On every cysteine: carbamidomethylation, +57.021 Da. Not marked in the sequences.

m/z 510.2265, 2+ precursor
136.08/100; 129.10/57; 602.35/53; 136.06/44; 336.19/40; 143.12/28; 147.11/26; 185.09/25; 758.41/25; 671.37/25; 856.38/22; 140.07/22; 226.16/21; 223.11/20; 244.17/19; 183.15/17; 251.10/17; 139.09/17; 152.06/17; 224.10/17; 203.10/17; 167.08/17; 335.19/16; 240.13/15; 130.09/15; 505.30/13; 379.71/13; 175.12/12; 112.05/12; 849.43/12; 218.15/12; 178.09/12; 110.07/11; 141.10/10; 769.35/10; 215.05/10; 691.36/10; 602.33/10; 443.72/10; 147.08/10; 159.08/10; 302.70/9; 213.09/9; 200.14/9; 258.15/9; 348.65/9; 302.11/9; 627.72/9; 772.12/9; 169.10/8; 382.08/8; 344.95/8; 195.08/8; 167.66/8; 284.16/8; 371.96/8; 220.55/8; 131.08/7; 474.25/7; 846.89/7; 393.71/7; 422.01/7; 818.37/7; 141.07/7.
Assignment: YSS[Phospho]PGLTSK (firm)
Modified residues: phosphorylation on S3 | Cleavages seen: 6 of 8 | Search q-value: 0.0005 | Protein: Target of rapamycin complex 2 subunit MAPKAP1 (MAPKAP1, Q9BPZ7) | Protein's organism: Homo sapiens | Order not shown by the fragments: G5-L6, T7-S8
Fragment annotation: 147.11 = y1, 335.19 = y3, 505.30 = y5, 602.35 = y6, 769.35 = y7, 856.38 = y8, 251.10 = b2, 129.10 = y1-H2O, 130.09 = y1-NH3, 671.37 = y7-H3PO4, 336.19 = y7-H3PO4++, 758.41 = y8-H3PO4, 379.71 = y8-H3PO4++, 223.11 = a2, 136.08 = Imm-Y

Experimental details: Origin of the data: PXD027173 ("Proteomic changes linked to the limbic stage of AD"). Sample species: Homo sapiens. Experimental condition: material: brain tissue, hippocampal formation; clinical group: Alzheimer's disease (Braak stage III-IV); extract: Fe(III)-IMAC phosphopeptide enrichment. Proteolysis was carried out with trypsin. Instrument: Q Exactive HF (fragmentation by HCD).